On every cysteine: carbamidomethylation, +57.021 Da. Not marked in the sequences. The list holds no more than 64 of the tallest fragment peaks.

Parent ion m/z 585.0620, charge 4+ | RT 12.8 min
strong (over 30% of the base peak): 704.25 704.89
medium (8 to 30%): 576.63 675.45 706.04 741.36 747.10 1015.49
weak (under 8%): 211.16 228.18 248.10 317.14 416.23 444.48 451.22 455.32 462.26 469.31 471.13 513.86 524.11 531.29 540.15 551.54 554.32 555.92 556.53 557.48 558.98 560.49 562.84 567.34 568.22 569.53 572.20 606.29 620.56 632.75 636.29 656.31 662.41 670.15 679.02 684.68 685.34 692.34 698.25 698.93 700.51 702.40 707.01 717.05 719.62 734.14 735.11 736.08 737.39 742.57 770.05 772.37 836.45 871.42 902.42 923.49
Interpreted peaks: y(7) 772.37, y(8) 871.42, y(14)³⁺ 471.13, y(15)²⁺ 770.05, y(16)³⁺ 556.53, y(20)³⁺ 675.45, y(21)³⁺ 704.25, y(22)³⁺ 747.10, b(2) 228.18, b(6) 572.20, b(12)²⁺ 576.63, b(2)-NH3 211.16, b(6)-H2O 554.32
Peptide candidates:
- VQSGAEVKKPGASVKVSCKASGY (very high, 99%)
Molecular formula: C100H169N29O33S | Precursor mass error: +1.3 ppm | Matched intensity: 50% | Backbone bonds with an ion: 10 of 22 | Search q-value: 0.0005 | Precursor neutral mass: 2336.219 Da

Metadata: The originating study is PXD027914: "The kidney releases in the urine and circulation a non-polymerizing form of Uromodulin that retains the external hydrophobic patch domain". Sample from Homo sapiens. Sample details: method: Orbitrap Fusion Lumos, chymotrypsin digest, CID. Protein digestion was performed with chymotrypsin. These are CID spectra. Fragment m/z values are accurate only to about 0.5.